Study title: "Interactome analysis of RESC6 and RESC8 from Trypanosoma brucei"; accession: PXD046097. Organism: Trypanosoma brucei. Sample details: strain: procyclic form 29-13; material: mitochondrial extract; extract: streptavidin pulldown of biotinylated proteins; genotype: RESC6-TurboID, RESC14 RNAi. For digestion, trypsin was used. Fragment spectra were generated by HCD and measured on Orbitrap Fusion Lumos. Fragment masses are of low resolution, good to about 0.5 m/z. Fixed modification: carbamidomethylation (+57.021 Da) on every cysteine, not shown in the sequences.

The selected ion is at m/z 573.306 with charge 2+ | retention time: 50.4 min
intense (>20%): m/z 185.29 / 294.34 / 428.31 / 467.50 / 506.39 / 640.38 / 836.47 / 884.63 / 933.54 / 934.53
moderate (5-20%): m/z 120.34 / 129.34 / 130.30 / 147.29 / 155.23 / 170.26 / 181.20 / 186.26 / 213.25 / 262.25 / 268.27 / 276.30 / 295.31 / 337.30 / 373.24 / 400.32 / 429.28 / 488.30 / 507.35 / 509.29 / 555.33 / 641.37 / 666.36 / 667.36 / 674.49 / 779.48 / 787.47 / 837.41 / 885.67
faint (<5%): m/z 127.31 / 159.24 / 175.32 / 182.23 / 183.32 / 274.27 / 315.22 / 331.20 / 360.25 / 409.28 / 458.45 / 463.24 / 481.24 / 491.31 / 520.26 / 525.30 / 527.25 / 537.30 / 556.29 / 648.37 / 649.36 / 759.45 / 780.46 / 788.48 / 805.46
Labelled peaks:
147.29: y1+
294.34: y2+
409.28: y3+
506.39: y4+
666.36: y5+
779.48: y6+
836.47: y7+
933.54: y8+
467.50: y8++
213.25: b2+
640.38: b6+
276.30: y2-H2O+
488.30: y4-H2O+
648.37: y5-H2O+
649.36: y5-NH3+
185.29: a2+
507.35: y4+ M+1
641.37: b6+ M+1
667.36: y5+ M+1
780.46: y6+ M+1
837.41: y7+ M+1
934.53: y8+ M+1
ID: VLPGLCPDFK
Conf.: 0.99
Modified residues: only the fixed ones
Elemental formula: C53H84N12O14S
Bonds covered: 8 of 9
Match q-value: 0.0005
Stretches of unproven order: V1-L2